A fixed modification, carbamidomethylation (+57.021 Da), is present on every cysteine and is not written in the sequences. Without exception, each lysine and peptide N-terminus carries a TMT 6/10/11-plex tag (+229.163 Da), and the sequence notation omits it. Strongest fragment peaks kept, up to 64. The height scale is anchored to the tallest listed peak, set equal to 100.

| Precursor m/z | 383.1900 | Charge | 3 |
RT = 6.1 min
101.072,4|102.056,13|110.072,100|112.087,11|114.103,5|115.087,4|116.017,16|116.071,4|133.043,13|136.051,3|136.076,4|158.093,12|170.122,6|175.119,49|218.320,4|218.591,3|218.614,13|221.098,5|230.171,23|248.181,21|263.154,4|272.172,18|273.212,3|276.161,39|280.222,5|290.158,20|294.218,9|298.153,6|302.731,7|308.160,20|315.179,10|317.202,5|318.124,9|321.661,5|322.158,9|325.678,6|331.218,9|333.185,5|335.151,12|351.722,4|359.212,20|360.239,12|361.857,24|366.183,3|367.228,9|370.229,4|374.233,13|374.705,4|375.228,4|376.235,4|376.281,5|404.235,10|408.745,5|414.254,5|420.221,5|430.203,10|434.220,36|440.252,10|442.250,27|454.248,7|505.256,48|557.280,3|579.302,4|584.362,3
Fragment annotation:
y1 +R 175.119
y2 +C 335.151
y3 +V 434.220
y4 +A 505.256
y5^2+ +H 321.661
b1 +E 359.212
b3^2+ +M(+15.99)H 322.158
y1-NH3 158.093
y2-NH3 318.124
b2-CH4SO 442.250
a1 331.218
prec-CH4SO^3+ 361.857
E immonium 102.056
H immonium 110.072
R-NH3 immonium 112.087
C(cam) immonium 133.043
cleaved tag 230.171
Suggested sequence: EM(+15.99)HAVCR
Probability: 99%
Other contenders: none close
Modifications: oxidation on M2 | Formula: C43[13C]4H79N14[15N]O14S2 | Calculated monoisotopic mass: 1146.5477 Da | Protein match: Extracellular superoxide dismutase [Cu-Zn] (Sod3, Q08420) | Protein's organism: Rattus norvegicus | Precursor neutral mass: 1146.548 Da | Order not shown by the fragments: none

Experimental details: Material from Rattus norvegicus was analysed. Experimental condition: material: adenohypophysis; multiplexed conditions: negative control and GnRH (gonadorelin) treated. Digestion: trypsin. Peptides were fragmented with HCD and the spectra were recorded on Q Exactive HF.